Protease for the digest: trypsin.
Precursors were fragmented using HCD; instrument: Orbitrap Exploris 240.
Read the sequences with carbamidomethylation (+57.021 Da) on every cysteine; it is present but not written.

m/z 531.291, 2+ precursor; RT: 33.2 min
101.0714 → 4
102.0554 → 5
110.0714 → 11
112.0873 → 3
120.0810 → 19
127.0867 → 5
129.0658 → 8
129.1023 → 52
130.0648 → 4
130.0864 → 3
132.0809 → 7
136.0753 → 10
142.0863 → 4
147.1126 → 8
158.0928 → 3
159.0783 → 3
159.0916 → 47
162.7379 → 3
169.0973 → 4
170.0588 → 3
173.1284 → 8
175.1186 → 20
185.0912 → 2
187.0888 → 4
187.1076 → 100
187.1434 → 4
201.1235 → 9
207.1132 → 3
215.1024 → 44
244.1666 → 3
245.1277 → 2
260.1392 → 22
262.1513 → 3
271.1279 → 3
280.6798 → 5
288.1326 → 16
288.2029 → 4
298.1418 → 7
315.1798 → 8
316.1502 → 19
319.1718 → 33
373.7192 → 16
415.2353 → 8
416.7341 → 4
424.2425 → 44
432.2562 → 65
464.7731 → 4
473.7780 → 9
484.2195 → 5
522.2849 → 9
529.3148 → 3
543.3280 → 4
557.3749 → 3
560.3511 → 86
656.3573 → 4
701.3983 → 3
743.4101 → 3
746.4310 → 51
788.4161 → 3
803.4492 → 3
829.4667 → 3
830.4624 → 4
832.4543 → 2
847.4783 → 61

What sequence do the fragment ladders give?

The neutral mass is 1060.567 Da for the 2+ precursor at m/z 531.291.

From the C-terminus, the y series, with water plus one proton (19.018) as its origin:
y1 175.1186: +156.1008 = R
y2 262.1513: +87.0327 = S
y3 319.1718: +57.0205 = G
y4 432.2562: +113.0844 = L/I
y5 560.3511: +128.0949 = K
y6 746.4310: +186.0799 = W
y7 847.4783: +101.0473 = T
Whole peptide (MH+) minus the last y ion: 214.10 = maybe D + V; order not shown

b series, N-terminal end first, starting from the mass of a proton (1.007):
b2 215.1024: +214.0951 = maybe D + V; order not shown
b3 316.1502: +101.0478 = T
b(n) 743.4101: +427.2599 = a gap (residues unknown)
End of the b ladder to MH+ - H2O: 300.15 = a gap (residues unknown)

What the steps support is [214.0951 Da]TWKLGSR; they leave the rest open. Leu and Ile weigh the same, so both are written L.

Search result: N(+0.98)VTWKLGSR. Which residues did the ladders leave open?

Gap 214.0951 -> N(+0.98)V (214.095)
Total: 1060.567 Da calculated, 1060.567 Da from the precursor.

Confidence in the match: secure, 99%
Peak labels:
187.1076,a2+
560.3511,y5+
432.2562,y4+
847.4783,y7+
746.4310,y6+
159.0916,imm(W)
424.2425,y7++
215.1024,b2+
319.1718,y3+
260.1392,int. TW-CO
175.1186,y1+
316.1502,b3+
288.1326,int. TW
373.7192,y6++
201.1235,int. VT
473.7780,y8++
522.2849,precursor-H2O++
173.1284,int. VT-CO
315.1798,int. WK
298.1418,b3-H2O+
280.6798,y5++
484.2195,b4-H2O+
543.3280,y5-NH3+
464.7731,y8-H2O++
529.3148,int. TWKL
158.0928,y1-NH3+
112.0873,imm(R-NH3)
743.4101,b6+
262.1513,y2+
829.4667,y7-H2O+
245.1277,y2-NH3+